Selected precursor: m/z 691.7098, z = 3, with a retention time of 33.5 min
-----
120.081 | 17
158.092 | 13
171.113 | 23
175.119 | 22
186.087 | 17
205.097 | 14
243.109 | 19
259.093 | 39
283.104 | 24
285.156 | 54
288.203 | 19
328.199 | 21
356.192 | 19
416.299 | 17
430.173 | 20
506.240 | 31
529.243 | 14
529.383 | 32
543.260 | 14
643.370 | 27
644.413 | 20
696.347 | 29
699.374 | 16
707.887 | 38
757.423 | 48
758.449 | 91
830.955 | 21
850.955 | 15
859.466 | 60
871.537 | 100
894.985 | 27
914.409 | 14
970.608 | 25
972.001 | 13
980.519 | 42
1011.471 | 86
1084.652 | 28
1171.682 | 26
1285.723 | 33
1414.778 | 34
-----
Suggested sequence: IGNAGFVENSNVINDLKLR - almost certain
PTMs: none; Error: +2.9 ppm; Intensity explained: 79%; Bonds covered: 18 of 18; Protein match: TonB-dependent receptor plug (Celly_2429, F0RHI0); Location: 641-659; Organism: Cellulophaga lytica; Measured neutral mass: 2072.108 Da; Residues whose order the peaks leave open: none
Fragment annotation:
175.119,y1
288.203,y2
416.299,y3
529.383,y4
644.413,y5
758.449,y6
871.537,y7
970.608,y8
1084.652,y9
1171.682,y10
1285.723,y11
643.370,y11^2
1414.778,y12
707.887,y12^2
757.423,y13^2
830.955,y14^2
859.466,y15^2
894.985,y16^2
980.519,y18^2
171.113,b2
285.156,b3
356.192,b4
158.092,y1-NH3
699.374,y12-NH3^2
850.955,y15-NH3^2
972.001,y18-NH3^2
543.260,b6-NH3
328.199,a4
186.087,int(NA)
205.097,int(GF)
243.109,int(GNA)
120.081,F immonium

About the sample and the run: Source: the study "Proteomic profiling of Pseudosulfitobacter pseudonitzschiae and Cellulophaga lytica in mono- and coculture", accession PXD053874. Organisms in this study: Cellulophaga lytica and Pseudosulfitobacter pseudonitzschiae. The proteins were cleaved with trypsin. Instrument: Orbitrap Exploris 480 (fragmentation by HCD).